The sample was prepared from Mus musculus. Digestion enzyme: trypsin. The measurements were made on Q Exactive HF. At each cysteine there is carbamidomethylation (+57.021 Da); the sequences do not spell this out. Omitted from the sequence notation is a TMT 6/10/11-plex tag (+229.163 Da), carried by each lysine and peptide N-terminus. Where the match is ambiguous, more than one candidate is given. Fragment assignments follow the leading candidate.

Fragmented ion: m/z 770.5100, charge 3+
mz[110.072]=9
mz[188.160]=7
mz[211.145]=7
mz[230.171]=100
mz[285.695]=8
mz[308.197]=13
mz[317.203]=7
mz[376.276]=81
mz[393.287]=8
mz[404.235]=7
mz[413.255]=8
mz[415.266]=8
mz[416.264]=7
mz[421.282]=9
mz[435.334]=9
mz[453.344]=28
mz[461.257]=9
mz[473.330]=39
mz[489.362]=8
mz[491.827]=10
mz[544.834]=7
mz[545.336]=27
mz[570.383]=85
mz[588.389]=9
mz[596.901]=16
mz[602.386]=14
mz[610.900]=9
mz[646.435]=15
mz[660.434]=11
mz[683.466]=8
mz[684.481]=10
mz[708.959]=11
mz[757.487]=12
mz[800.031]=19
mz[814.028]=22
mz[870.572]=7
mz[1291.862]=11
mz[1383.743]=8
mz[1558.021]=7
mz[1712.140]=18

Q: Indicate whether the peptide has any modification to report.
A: No, none.

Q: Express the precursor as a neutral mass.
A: A neutral mass of 2308.508 Da follows from (m/z − 1.00728) × 3.

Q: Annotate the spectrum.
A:
  376.276 y(1)
  473.330 y(2)
  570.383 y(3)
  285.695 y(3)^2+
  683.466 y(4)
  684.481 b(2)
  610.900 b(7)^2+
  660.434 b(8)^2+
  708.959 b(9)^2+
  757.487 b(10)^2+
  814.028 b(11)^2+
  870.572 b(12)^2+
  602.386 b(7)-NH3^2+
  211.145 int. PL
  308.197 int. PPL
  421.282 int. PPLI
  230.171 intact tag

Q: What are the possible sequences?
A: PKPSRPVVPPLIPPK
Posterior probability: 99%
Competing matches: none

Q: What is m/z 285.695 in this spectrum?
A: m/z 285.695 is y(3)^2+: the last 3 residues (PPK), charge 2+.

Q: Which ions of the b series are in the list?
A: b2, b7, b8, b9, b10, b11 and b12.

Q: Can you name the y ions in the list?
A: y1, y2, y3 and y4.

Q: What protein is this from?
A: Troponin T, slow skeletal muscle (Tnnt1, O88346), residues 40 to 54.